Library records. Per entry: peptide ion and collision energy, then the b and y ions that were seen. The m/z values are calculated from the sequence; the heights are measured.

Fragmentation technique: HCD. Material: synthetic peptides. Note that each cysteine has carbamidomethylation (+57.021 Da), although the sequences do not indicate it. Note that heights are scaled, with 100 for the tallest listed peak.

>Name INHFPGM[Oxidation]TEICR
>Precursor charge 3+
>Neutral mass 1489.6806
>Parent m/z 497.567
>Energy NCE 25
       m/z     相対強度 %         帰属
   175.119          8         y1
   224.620          3      y3 2+
   228.134          8         b2
   289.142          1      y4 2+
   333.672          9      b6 2+
   335.150         25         y2
   339.666         14      y5 2+
   365.193         18         b3
   407.189         22      b7 2+
   413.183          5      y6 2+
   448.234         88         y3
   457.713         11      b8 2+
   490.220         19      y8 2+
   512.262         30         b4
   522.234          8      b9 2+
   563.755          6      y9 2+
   577.276         56         y4
   609.314          2         b5
   632.284          5     y10 2+
   666.336         28         b6
   678.324        100         y5
   689.306         17     y11 2+
   813.371         14         b7
   825.359          3         y6
   882.381          5         y7
   914.419          2         b8
   979.434          7         y8
  1043.462          3         b9
  1126.502          2         y9

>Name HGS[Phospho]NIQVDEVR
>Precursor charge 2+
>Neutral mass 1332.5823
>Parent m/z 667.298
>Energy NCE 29
       m/z     相対強度 %         帰属
   175.119         39         y1
   195.088        100         b2
   274.187         34         y2
   362.086         14         b3
   403.230         45         y3
   476.129          8         b4
   518.257         35         y4
   570.258         10      y9 2+
   589.213         30         b5
   617.325         37         y5
   717.272         23         b6
   745.384         53         y6
   816.340         11         b7
   858.468         19         y7
   931.367         15         b8
   972.511         35         y8
  1060.410          9         b9
  1139.509         27         y9
  1159.478         10        b10
  1196.531         17        y10

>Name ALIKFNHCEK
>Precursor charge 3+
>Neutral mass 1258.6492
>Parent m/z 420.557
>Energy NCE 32
       m/z     相対強度 %         帰属
   147.113         31         y1
   185.128         27         b2
   276.155          4         y2
   287.126          7      y4 2+
   298.213          2         b3
   344.148          3      y5 2+
   344.213          4      b6 2+
   417.682         13      y6 2+
   436.186         35         y3
   481.729         91      y7 2+
   538.271         48      y8 2+
   573.245         31         y4
   594.813          9      y9 2+
   687.288         28         y5
   687.419          3         b6
   834.356        100         y6
   962.451         27         y7

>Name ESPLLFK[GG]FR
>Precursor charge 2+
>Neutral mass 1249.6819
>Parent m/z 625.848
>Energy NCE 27
       m/z     相対強度 %         帰属
   175.119          3         y1
   217.082          3         b2
   314.135          1         b3
   322.187          9         y2
   412.742          1      y5 2+
   427.219          5         b4
   517.811        100      y7 2+
   540.303          5         b5
   561.327          5      y8 2+
   564.325         21         y3
   687.371          1         b6
   711.394         61         y4
   824.478         41         y5
   937.562         11         y6
  1034.615         14         y7

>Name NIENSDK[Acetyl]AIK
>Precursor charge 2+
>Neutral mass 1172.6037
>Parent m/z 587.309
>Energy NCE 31
       m/z     相対強度 %         帰属
   147.113          9         y1
   228.134         27         b2
   260.197          5         y2
   331.234          7         y3
   357.177         10         b3
   501.340         12         y4
   558.252          5         b5
   616.366          6         y5
   703.398         15         y6
   817.441         39         y7
   946.484        100         y8
  1059.568          1         y9

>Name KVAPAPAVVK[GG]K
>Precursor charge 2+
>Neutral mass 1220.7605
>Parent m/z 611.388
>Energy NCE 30
       m/z     相対強度 %         帰属
   147.113          6         y1
   228.171         12         b2
   299.208         32         b3
   378.242         10      y6 2+
   389.251         19         y2
   462.287         15      y8 2+
   467.298          9         b5
   488.319         11         y3
   497.806         25      y9 2+
   587.388          6         y4
   734.456          4         b8
   755.477         50         y6
   826.515         13         y7
   833.524          9         b9
   923.567        100         y8
   994.604         60         y9
  1075.662          6        b10
  1093.673         21        y10

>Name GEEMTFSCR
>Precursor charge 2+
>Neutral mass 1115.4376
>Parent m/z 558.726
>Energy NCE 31
       m/z     相対強度 %         帰属
   175.119          8         y1
   187.071         70         b2
   316.114         35         b3
   335.150          8         y2
   335.652          3      y5 2+
   422.182         47         y3
   548.202          2         b5
   569.250         60         y4
   670.298        100         y5
   801.338         61         y6
   930.381         44         y7

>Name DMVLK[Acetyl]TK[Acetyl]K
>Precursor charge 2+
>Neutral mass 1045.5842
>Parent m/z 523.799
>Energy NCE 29
       m/z     相対強度 %         帰属
   147.113         17         y1
   247.075         72         b2
   294.689          2      y4 2+
   317.218         13         y2
   346.143         28         b3
   351.231         12      y5 2+
   400.766         30      y6 2+
   418.266         35         y3
   459.227          5         b4
   466.286          4      y7 2+
   588.372         65         y4
   629.333          3         b5
   701.456        100         y5
   800.524         72         y6
   900.486          2         b7
   931.565          4         y7

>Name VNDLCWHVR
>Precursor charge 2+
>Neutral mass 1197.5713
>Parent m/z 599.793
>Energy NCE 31
       m/z     相対強度 %         帰属
   175.119         33         y1
   214.119         22         b2
   274.187         21         y2
   329.146         54         b3
   379.182         12      y5 2+
   411.246         36         y3
   435.724         18      y6 2+
   442.230          6         b4
   493.237         18      y7 2+
   550.259         55      y8 2+
   597.326         57         y4
   757.356        100         y5
   870.440         47         y6
   925.398         10         b7
   985.467         77         y7
  1099.510         33         y8

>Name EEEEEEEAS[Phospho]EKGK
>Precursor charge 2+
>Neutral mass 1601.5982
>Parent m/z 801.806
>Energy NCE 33
       m/z     相対強度 %         帰属
   204.134         34         y2
   259.092        100         b2
   332.229         18         y3
   388.135         40         b3
   461.272         10         y4
   517.178         15         b4
   646.220         12         b5
   699.307          9         y6
   775.263         13         b6
   957.392          8         y8
  1086.435         11         y9

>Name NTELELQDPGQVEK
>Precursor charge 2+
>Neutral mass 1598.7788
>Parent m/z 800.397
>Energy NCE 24
       m/z     相対強度 %         帰属
   147.113          7         y1
   216.098         49         b2
   276.155         13         y2
   345.140         33         b3
   375.224         14         y3
   458.225         25         b4
   503.282          2         y4
   560.304          3         y5
   587.267         33         b5
   628.330          3     y11 2+
   657.357        100         y6
   692.851          4     y12 2+
   700.351         17         b6
   743.375          2     y13 2+
   772.384         41         y7
   828.410          7         b7
   900.442         37         y8
   943.437         10         b8
  1013.526         45         y9
  1142.569         39        y10
  1225.570          3        b11
  1255.653         25        y11
  1324.638          4        b12
  1384.695          9        y12
  1453.681          2        b13

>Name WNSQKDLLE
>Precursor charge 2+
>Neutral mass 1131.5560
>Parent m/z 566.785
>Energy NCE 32
       m/z     相対強度 %         帰属
   148.060        100         y1
   261.145         51         y2
   301.130         22         b2
   388.162          9         b3
   617.350         20         y5
   745.409         15         y6
   759.342         28         b6
   832.441         47         y7
   872.426         63         b7
   946.484         34         y8
   985.510         15         b8

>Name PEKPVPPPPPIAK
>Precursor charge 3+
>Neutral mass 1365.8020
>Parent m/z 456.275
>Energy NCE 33
       m/z     相対強度 %         帰属
   147.113         12         y1
   218.150         12         y2
   226.629          6      b4 2+
   227.103         26         b2
   263.173          2      y5 2+
   276.163          4      b5 2+
   311.700         17      y6 2+
   324.689         28      b6 2+
   331.234          2         y3
   355.198         26         b3
   360.226         44      y7 2+
   373.216         19      b7 2+
   408.753         42      y8 2+
   421.742          7      b8 2+
   428.287         22         y4
   452.250         22         b4
   470.269          3      b9 2+
   525.340         85         y5
   551.319         21         b5
   570.861          1     y11 2+
   622.392        100         y6
   648.372         14         b6
   719.445         70         y7
   745.424          2         b7
   816.498          8         y8

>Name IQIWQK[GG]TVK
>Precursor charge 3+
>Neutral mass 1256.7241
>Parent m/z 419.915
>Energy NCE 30
       m/z     相対強度 %         帰属
   147.113         46         y1
   242.150        100         b2
   246.181         20         y2
   347.229         36         y3
   355.234         22         b3
   452.256         18      y6 2+
   508.798          3      y7 2+
   541.313          8         b4
   572.827          8      y8 2+
   589.367         56         y4
   669.372          3         b5
   717.425         45         y5
   903.505         49         y6
  1016.589          2         y7